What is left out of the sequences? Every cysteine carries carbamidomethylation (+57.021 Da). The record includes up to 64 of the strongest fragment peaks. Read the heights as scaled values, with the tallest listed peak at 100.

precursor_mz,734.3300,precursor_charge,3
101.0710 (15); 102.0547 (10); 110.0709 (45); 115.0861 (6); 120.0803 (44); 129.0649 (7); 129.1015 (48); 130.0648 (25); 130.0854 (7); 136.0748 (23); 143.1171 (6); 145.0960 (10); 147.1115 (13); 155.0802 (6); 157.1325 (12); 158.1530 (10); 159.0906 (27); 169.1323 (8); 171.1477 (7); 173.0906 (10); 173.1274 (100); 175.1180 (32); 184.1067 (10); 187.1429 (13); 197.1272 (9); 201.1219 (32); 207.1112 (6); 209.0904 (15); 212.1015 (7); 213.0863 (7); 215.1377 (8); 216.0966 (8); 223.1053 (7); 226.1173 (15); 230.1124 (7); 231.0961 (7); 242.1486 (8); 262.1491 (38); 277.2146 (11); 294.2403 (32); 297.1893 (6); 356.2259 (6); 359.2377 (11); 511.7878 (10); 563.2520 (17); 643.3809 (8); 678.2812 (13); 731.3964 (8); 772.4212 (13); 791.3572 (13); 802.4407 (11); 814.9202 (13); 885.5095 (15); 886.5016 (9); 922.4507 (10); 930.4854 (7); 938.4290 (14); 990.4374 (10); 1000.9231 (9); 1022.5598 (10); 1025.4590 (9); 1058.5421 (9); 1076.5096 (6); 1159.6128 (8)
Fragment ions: 175.1180 -> y1+; 262.1491 -> y2+; 563.2520 -> y4+; 678.2812 -> y5+; 791.3572 -> y6+; 938.4290 -> y7+; 1025.4590 -> y8+; 1000.9231 -> y16++; 201.1219 -> b2+; 990.4374 -> b9+; 173.1274 -> a2+; 102.0547 -> E immonium; 120.0803 -> F immonium; 159.0906 -> W immonium
Top candidate: SLSSSREENWSFLDWDSR, probability 90%
Modified residues: none
Calculated monoisotopic mass: 2199.9821 Da
Precursor error: -6.3 ppm
Bond coverage: 9 of 17
From protein: Msx2-interacting protein (SPEN, Q96T58)
Taxon: Homo sapiens
Neutral mass: 2199.968 Da

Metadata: Sample: Homo sapiens. Conditions of this sample: material: peripheral blood mononuclear cells; treatment: untreated control; extract: nuclear proteins; method: Q Exactive LC-MS/MS. Cleaved with trypsin. Precursor fragmentation: HCD.